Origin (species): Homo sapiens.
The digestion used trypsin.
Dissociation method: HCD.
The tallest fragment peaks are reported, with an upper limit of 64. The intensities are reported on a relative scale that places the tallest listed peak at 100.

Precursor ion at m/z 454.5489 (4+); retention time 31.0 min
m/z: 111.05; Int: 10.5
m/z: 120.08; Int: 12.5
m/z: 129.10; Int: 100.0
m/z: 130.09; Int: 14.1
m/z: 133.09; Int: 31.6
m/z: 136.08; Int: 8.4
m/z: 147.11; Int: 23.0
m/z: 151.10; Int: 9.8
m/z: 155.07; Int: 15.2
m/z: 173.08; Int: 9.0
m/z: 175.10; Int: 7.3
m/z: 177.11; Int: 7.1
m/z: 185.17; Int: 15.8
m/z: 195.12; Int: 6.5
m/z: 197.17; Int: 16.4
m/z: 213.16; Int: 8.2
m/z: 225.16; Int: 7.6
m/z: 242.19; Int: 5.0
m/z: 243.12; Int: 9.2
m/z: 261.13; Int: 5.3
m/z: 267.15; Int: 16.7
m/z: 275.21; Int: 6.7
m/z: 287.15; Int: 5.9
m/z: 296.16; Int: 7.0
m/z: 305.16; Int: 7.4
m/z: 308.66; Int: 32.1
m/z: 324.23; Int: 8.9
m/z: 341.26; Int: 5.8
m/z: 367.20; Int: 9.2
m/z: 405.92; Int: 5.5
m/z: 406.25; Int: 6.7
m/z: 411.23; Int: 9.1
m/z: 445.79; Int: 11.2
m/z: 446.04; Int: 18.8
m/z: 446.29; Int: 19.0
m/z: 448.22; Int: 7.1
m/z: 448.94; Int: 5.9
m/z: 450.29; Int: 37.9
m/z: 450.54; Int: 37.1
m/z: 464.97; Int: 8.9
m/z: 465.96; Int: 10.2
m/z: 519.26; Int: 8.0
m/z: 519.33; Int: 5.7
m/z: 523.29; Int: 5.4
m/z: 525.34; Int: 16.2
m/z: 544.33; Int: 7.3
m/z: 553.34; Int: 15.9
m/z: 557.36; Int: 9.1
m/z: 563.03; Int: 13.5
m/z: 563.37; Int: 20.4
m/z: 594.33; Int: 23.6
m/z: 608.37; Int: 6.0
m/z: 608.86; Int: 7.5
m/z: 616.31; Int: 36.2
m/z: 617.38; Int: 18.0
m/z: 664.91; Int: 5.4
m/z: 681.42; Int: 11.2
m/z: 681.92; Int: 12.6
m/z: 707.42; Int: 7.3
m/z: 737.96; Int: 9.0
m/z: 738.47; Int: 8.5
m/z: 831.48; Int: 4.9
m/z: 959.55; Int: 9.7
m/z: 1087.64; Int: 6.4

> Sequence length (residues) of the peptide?
15 residues.

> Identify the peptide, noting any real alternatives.
KIVIKQGERYILVKK
Posterior probability: 0.99

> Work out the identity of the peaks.
129.10 is y1-H2O, 130.09 is y1-NH3, 136.08 is imm Y, 147.11 is y1, 225.16 is b2-NH3, 242.19 is b2, 275.21 is y2, 324.23 is b3-NH3, 341.26 is b3, 405.92 is b10³⁺, 406.25 is b10³⁺ iso1, 450.29 is p-NH3⁴⁺, 450.54 is p-NH3⁴⁺ iso1, 525.34 is y13³⁺, 553.34 is y9²⁺, 563.03 is y14³⁺, 563.37 is y14³⁺ iso1, 608.37 is b10²⁺, 608.86 is y10-NH3²⁺, 617.38 is y10²⁺, 664.91 is b11²⁺, 681.42 is y11²⁺, 681.92 is y11²⁺ iso1

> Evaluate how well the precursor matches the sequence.
A theoretical m/z of 454.5449 puts the error at +8.8 ppm.

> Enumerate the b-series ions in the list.
b2, b3, b10 and b11.

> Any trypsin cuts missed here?
The enzyme failed to cut after K1, K5, R9 and K14, giving a count of 4.

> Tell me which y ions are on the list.
y1, y2, y9, y10, y11, y13 and y14.